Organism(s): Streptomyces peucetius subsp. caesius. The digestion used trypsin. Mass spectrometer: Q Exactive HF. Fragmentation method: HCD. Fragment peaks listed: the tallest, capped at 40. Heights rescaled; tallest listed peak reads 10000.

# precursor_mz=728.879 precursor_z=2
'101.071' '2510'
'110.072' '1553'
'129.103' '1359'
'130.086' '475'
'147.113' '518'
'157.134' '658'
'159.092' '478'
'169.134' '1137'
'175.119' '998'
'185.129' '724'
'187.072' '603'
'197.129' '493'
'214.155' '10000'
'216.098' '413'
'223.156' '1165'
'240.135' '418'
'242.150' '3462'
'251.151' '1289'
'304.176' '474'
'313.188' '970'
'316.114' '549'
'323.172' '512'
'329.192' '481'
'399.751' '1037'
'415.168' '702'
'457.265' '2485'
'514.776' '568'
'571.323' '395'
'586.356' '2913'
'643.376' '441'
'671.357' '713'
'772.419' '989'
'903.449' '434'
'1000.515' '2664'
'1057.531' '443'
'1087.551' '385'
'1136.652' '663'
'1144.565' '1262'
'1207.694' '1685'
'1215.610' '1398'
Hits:
- [+57.0215]-AIAGSPMGEPAATVK - 0.65
Matched peaks:
147.113 → y1
586.356 → y6
772.419 → y8
1000.515 → y10
1087.551 → y11
1144.565 → y12
1215.610 → y13
242.150 → b2
313.188 → b3
129.103 → y1-18
130.086 → y1-17
101.071 → a1
214.155 → a2
157.134 → internal-IA-28
185.129 → internal-IA
187.072 → internal-GE
216.098 → internal-AGS
240.135 → internal-PAA
415.168 → internal-PMGE